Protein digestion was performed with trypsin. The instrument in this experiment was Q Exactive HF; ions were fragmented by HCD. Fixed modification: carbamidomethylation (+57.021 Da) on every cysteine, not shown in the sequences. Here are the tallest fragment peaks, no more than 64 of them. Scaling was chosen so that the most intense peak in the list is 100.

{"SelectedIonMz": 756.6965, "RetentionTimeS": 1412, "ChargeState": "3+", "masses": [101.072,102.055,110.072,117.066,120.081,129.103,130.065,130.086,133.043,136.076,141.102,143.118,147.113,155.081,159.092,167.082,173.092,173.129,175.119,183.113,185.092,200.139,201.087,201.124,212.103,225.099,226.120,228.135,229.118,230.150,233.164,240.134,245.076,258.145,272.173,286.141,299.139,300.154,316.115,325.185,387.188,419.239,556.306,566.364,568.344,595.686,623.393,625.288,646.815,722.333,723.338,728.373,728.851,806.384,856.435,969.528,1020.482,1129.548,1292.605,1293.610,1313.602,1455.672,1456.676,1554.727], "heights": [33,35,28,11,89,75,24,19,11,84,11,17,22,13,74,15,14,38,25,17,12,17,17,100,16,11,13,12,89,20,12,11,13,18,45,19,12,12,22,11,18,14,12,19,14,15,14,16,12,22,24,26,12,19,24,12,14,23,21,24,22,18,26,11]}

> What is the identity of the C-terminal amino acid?
The residue is arginine (R).

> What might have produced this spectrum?
VEAEDLGVYYCLQATHFPR
ID confidence: 99%
Alternatives: none found

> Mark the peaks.
y1 at 175.12; y2 at 272.17; y3 at 419.24; y4 at 556.31; y6 at 728.37; y7 at 856.44; y8 at 969.53; y9 at 1129.55; y10 at 1292.61; y10++ at 646.82; y11 at 1455.67; y12 at 1554.73; y13++ at 806.38; y17++ at 1020.48; b2 at 229.12; b3 at 300.15; a2 at 201.12; internal AT-H2O at 155.08; internal AT at 173.09; internal EA at 201.09; internal ED at 245.08; internal DLG at 286.14; Imm-Q at 101.07; Imm-E at 102.06; Imm-H at 110.07; Imm-F at 120.08; Imm-C(cam) at 133.04; Imm-Y at 136.08; y10 M+1 at 1293.61; y11 M+1 at 1456.68

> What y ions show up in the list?
y1, y2, y3, y4, y6, y7, y8, y9, y10, y11, y12, y13 and y17.